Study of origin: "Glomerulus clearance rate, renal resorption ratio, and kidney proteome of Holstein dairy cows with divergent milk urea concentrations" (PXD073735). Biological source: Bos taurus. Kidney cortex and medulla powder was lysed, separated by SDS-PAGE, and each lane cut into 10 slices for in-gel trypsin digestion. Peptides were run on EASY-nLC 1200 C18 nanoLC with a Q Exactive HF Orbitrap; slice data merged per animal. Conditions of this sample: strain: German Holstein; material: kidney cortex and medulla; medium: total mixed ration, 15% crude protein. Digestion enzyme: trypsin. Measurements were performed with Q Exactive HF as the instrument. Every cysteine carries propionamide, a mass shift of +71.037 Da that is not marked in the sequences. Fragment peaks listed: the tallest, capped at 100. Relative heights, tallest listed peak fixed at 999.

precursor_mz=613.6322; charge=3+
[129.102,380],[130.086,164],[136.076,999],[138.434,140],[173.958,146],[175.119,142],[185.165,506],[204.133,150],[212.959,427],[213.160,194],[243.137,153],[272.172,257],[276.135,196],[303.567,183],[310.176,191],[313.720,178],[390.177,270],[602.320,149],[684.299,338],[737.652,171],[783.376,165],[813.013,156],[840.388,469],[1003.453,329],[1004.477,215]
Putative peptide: LVFQNFSYGVNEMYK
Confidence: firm, 99%
Modifications: none
Mass error: +2.1 ppm
Bond coverage: 7 of 14
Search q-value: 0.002
Species: Bos taurus
Residues whose order the peaks leave open: L1-V2, F3-N5, F6-S7, N11-M13, Y14-K15
Fragment matches:
- imm(Y), 136.076
- a2, 185.165
- y7, 840.388
- y1-H2O, 129.102
- y5, 684.299
- y8, 1003.453
- internal FQN, 390.177
- internal FQ, 276.135
- b2, 213.160
- y2, 310.176
- y6, 783.376
- y1-NH3, 130.086
- b5, 602.320